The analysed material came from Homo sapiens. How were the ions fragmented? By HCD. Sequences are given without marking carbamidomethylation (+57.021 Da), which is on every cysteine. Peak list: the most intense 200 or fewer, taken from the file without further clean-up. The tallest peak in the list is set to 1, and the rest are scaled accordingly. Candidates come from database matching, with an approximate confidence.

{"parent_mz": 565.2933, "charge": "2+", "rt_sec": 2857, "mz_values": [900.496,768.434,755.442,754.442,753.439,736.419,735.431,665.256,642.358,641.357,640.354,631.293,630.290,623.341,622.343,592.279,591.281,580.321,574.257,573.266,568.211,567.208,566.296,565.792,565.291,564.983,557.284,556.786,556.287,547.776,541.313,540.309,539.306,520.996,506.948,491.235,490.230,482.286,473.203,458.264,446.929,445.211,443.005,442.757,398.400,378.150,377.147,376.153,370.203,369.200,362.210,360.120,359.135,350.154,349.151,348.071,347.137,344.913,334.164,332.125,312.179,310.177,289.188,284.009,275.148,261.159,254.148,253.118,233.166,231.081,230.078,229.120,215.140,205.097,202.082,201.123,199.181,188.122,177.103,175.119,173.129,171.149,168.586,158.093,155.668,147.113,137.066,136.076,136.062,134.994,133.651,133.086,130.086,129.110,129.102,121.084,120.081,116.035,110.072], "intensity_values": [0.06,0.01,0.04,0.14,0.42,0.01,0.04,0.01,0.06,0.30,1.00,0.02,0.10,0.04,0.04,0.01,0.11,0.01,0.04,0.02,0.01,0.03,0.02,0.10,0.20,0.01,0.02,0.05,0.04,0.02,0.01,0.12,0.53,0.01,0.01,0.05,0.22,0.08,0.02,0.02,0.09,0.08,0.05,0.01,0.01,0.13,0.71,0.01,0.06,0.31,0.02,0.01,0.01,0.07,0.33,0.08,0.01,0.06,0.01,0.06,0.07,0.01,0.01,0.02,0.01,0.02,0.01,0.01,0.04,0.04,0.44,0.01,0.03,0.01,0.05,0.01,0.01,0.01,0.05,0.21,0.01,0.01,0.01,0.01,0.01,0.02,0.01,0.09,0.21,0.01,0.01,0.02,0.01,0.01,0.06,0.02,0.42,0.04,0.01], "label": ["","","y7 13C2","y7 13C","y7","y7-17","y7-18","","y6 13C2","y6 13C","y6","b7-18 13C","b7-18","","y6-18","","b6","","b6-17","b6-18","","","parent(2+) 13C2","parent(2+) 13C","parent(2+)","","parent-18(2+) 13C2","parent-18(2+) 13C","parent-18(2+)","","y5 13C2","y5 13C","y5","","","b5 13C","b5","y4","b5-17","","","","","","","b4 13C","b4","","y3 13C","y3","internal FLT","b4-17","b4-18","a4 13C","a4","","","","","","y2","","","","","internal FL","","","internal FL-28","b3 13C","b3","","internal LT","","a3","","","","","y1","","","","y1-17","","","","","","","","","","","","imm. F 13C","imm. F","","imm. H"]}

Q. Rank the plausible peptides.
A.
1. GGN(deam)FLTGLGHR | confident